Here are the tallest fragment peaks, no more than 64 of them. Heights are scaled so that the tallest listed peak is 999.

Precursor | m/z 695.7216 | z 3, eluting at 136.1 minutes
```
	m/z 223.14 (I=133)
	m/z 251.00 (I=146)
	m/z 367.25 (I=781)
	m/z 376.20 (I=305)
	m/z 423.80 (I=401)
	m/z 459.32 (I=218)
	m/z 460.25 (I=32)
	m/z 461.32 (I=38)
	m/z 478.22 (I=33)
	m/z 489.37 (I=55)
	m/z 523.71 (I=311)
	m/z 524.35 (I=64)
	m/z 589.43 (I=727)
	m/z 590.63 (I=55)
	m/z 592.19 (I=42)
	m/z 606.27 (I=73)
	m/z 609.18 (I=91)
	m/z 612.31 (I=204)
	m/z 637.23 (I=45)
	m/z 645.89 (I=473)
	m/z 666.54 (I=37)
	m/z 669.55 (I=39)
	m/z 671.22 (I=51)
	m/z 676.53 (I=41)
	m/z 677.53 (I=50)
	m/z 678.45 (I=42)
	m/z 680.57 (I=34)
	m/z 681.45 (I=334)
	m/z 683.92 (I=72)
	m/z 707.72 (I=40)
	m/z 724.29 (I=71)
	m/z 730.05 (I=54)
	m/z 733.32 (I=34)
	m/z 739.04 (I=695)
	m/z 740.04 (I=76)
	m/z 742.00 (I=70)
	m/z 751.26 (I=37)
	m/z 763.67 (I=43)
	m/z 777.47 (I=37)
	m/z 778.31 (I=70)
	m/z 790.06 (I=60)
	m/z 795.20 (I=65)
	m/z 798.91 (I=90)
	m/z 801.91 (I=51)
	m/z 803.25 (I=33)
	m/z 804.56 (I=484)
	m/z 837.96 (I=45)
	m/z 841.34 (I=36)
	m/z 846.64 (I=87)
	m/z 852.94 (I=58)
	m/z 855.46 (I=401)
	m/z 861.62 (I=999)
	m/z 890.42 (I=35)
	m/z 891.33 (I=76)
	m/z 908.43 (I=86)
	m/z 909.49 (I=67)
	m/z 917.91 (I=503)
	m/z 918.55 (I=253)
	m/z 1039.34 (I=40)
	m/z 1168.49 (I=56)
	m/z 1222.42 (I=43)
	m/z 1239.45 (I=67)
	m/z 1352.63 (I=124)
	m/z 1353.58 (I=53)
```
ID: SYLNMDAIMEAIK[+229.1629]K[+229.1629] (very high)
Mods: a TMT 6/10/11-plex tag on K13 and a TMT 6/10/11-plex tag on K14
Formula: C87[13C]8H159N19[15N]2O26S2
Precursor mass error: +0.7 ppm
Explained intensity: 75%
Cleavages seen: 12 of 13
Matched peaks:
- 223.14: a2
- 251.00: b2
- 367.25: y2 2+
- 376.20: y1
- 423.80: y3 2+
- 459.32: y4 2+
- 478.22: b4
- 589.43: y6 2+
- 592.19: b5-NH3
- 609.18: b5
- 645.89: y7 2+
- 681.45: y8 2+
- 724.29: b6
- 739.04: y9 2+
- 778.31: b7-NH3
- 795.20: b7
- 804.56: y10 2+
- 846.64: y3
- 855.46: b13 2+
- 861.62: y11 2+
- 890.42: b8-H2O
- 908.43: b8
- 917.91: y12 2+ or y4
- 1039.34: b9
- 1168.49: b10
- 1239.45: b11
- 1352.63: b12
- 1353.58: b12 isotope

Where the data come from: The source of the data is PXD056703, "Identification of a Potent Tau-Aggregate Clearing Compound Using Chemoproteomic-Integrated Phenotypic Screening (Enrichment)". Derived from Homo sapiens. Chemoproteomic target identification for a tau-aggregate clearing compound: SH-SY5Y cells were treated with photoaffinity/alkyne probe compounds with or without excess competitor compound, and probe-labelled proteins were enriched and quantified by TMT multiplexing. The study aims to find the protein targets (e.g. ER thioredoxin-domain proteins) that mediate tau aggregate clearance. Sample conditions: strain: SH-SY5Y; material: cell lysate; extract: streptavidin enrichment of probe-labelled proteins. The protease used was trypsin. Instrument: Orbitrap Fusion Lumos; fragmentation: CID. MS2 resolution: low (0.5 m/z tolerance).